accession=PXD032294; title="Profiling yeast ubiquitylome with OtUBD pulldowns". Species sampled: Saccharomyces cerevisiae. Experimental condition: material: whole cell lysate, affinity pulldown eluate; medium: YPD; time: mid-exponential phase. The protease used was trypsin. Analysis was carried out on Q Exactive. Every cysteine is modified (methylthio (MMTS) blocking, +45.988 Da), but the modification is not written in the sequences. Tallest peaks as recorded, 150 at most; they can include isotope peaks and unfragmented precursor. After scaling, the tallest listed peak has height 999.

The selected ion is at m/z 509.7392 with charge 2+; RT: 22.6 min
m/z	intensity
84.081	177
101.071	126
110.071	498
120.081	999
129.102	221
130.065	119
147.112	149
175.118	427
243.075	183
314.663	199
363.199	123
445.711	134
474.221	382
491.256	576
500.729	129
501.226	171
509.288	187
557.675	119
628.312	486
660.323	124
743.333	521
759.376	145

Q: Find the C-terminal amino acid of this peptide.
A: Arginine (R)

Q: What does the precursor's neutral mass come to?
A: 1017.464 Da. Working: subtract the proton mass 1.00728 from the m/z, then multiply by 2.

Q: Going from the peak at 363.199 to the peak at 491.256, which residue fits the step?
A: A residue mass of 128.059, that of glutamine (Q), matches the observed gap of 128.057.

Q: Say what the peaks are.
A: 175.118 is y1, 363.199 is y3, 491.256 is y4, 628.312 is y5, 314.663 is y5^2, 743.333 is y6, 445.711 is y7^2, 474.221 is y8^2, 101.071 is a2, 500.729 is precursor-18^2, 501.226 is precursor-17^2, 110.071 is H immonium, 120.081 is F immonium

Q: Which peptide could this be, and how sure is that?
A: AGFDHQTSR (confidence 0.99)

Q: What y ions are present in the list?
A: y1, y3, y4, y5, y6, y7 and y8.

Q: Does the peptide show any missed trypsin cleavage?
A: Zero missed sites.

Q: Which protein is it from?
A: Chromatin structure-remodeling complex protein RSC30 (RSC30, P38781), residues 264 to 272.

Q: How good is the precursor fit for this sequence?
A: m/z (calc) = 509.7387; error = +1.0 ppm.